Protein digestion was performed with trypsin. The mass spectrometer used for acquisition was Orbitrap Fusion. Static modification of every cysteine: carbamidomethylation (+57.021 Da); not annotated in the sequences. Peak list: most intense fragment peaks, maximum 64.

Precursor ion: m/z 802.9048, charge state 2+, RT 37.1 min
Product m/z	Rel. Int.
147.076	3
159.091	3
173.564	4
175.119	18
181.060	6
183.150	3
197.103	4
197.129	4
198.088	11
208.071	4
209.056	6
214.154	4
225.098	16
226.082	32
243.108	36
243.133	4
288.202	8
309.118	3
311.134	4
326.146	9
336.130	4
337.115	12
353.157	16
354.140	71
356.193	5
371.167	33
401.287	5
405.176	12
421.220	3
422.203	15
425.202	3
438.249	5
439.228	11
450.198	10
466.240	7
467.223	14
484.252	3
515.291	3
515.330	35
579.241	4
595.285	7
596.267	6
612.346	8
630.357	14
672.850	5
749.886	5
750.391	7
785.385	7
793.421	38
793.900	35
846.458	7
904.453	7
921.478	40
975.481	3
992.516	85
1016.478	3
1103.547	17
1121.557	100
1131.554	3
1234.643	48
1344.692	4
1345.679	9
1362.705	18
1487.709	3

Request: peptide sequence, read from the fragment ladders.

Charge 2+ and m/z 802.9048 put the neutral mass of the precursor at 1603.795 Da.

The y ladder begins at 19.018 (water plus a proton) and is read from the C-terminus:
y1 175.119: +156.101 = R
y2 288.202: +113.083 = L/I
y3 401.287: +113.085 = L/I
y4 515.330: +114.043 = N
y5 630.357: +115.027 = D
y6 793.421: +163.064 = Y
y7 921.478: +128.057 = Q
y8 992.516: +71.038 = A
y9 1121.557: +129.041 = E
y10 1234.643: +113.086 = L/I
y11 1362.705: +128.062 = Q
MH+ minus the last y ion: 242.10 = a gap that fits N + Q (order open)

With a proton (1.007) as the starting point, the b ladder from the N-terminus reads:
b2 243.108: +242.101 = a gap that fits N + Q (order open)
b3 371.167: +128.059 = Q
b4 484.252: +113.085 = L/I

Result: {242.101}QLEAQYDNLLR, incomplete where a mass is shown. I and L are not distinguished.

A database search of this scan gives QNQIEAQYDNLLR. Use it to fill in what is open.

The gap of 242.101 is QN, calculated 242.102.
Peptide mass: 1603.795 Da (calculated).

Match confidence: secure
Identified fragments: 175.12 y1+ | 225.10 b2-H2O+ | 226.08 b2-NH3+ | 243.11 b2+ | 243.13 internal IE | 288.20 y2+ | 353.16 b3-H2O+ | 354.14 b3-NH3+ | 356.19 internal NQI | 371.17 b3+ | 401.29 y3+ | 466.24 b4-H2O+ | 467.22 b4-NH3+ | 484.25 b4+ | 515.33 y4+ | 595.29 b5-H2O+ | 596.27 b5-NH3+ | 612.35 y5-H2O+ | 630.36 y5+ | 672.85 y11-H2O++ | 793.42 y6+ | 793.90 p-H2O++ | 904.45 y7-NH3+ | 921.48 y7+ | 975.48 y8-NH3+ | 992.52 y8+ | 1103.55 y9-H2O+ | 1121.56 y9+ | 1234.64 y10+ | 1344.69 y11-H2O+ | 1345.68 y11-NH3+ | 1362.71 y11+